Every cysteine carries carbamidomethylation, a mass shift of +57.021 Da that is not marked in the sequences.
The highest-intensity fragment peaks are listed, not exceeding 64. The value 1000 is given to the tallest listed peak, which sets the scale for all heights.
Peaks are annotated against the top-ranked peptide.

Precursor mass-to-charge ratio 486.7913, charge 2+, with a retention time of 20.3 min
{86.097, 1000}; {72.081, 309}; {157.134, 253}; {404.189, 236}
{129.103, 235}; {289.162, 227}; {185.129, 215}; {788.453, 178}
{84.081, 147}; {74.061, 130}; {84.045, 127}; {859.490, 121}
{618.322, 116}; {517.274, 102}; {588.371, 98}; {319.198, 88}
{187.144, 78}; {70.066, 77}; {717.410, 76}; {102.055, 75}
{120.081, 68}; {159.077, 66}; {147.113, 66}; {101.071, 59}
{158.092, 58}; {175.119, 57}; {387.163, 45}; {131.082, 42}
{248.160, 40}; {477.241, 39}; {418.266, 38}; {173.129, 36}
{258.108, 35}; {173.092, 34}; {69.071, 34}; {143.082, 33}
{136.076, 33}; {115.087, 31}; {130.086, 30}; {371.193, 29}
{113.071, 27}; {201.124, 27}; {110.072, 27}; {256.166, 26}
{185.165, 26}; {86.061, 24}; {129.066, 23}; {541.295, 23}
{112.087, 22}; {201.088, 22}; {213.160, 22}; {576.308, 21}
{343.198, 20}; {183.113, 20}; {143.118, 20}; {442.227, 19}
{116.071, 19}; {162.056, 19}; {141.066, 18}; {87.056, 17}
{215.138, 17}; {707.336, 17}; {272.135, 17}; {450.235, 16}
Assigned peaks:
mz,ion
72.081,imm V
74.061,imm T
84.045,imm E-H2O
84.081,imm K-NH3
86.097,imm L/I
102.055,imm E
115.087,AA-CO internal
129.103,y1-H2O
130.086,y1-NH3
143.082,AA internal
147.113,y1
157.134,a2
173.092,AT internal
185.129,b2
185.165,LV-CO internal
201.088,AE internal
213.160,LV internal
248.160,y2
256.166,b3
258.108,AEG internal
319.198,y3
371.193,AEGL internal
418.266,y4
442.227,b5
588.371,y6
717.410,y7
788.453,y8
859.490,y9
Ranked matches:
* IAAEGLVATK	confident, 99%
PTMs: none; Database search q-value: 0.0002; Organism: Anaerostipes caccae; Measured neutral mass: 971.568 Da; Stretches of unproven order: none

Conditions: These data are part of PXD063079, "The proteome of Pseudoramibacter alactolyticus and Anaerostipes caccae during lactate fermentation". The study's record names Anaerostipes caccae and Pseudoramibacter alactolyticus. Experimental condition: material: cells; time: mid-exponential phase. The protein sample was treated with trypsin for digestion. Acquisition: HCD on Q Exactive.